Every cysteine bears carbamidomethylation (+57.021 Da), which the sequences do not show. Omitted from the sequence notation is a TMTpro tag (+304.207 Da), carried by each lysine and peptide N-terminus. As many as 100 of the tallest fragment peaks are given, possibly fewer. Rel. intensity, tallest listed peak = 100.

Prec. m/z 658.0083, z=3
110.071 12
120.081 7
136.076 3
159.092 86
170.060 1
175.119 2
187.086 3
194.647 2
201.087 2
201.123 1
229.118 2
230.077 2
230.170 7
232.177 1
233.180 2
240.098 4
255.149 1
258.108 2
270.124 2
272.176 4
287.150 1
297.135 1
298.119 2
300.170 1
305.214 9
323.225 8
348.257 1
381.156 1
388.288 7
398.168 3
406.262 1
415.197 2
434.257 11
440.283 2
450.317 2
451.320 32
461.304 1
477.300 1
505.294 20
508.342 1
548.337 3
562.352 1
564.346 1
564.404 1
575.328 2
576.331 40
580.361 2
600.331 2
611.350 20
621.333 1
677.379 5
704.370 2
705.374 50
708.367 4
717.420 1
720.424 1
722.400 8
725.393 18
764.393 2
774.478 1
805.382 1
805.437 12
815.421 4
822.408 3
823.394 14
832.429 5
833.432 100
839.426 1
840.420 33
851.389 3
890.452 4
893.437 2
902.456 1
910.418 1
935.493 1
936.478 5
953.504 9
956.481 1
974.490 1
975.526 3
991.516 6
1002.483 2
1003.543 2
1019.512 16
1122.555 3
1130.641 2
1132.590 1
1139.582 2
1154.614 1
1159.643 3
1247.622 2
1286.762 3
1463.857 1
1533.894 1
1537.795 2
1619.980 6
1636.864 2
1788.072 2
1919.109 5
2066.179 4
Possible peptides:
* EAAEQWLDNCK 99%
Theoretical neutral mass: 1971.0017 Da; Intensity explained: 77%; Cleavages seen: 10 of 10; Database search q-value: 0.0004; Precursor neutral mass: 1971.003 Da; Order not shown by the fragments: none
Peaks accounted for: 159.092 (immonium W); 201.087 (internal-AE); 201.123 (internal-LD-CO); 229.118 (internal-LD); 230.077 (internal-DN); 240.098 (internal-EQ-H2O); 258.108 (internal-EQ); 272.176 (internal-WL-CO); 300.170 (internal-WL); 305.214 (whole tag); 406.262 (a1+); 415.197 (internal-WLD); 434.257 (b1+); 451.320 (y1+); 477.300 (a2+); 505.294 (b2+); 548.337 (a3+); 576.331 (b3+); 611.350 (y2+); 677.379 (a4+); 705.374 (b4+); 708.367 (y3-NH3+); 725.393 (y3+); 805.437 (a5+); 815.421 (b5-H2O+); 822.408 (y4-H2O+); 823.394 (y4-NH3+); 833.432 (b5+); 840.420 (y4+); 935.493 (y5-H2O+); 936.478 (y5-NH3+); 953.504 (y5+); 991.516 (a6+); 1002.483 (b6-NH3+); 1019.512 (b6+); 1122.555 (y6-NH3+); 1132.590 (b7+); 1139.582 (y6+); 1247.622 (b8+)

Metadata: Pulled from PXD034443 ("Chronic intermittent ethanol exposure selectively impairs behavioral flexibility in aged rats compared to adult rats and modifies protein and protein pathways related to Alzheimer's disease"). Derived from Rattus norvegicus. Recorded for this sample: material: hippocampus; time: young adult (8 weeks old at start); tmt mix: ethanol gavage and water gavage rats; fraction: 19. Digestion enzyme: trypsin. The mass spectrometer was Q Exactive HF.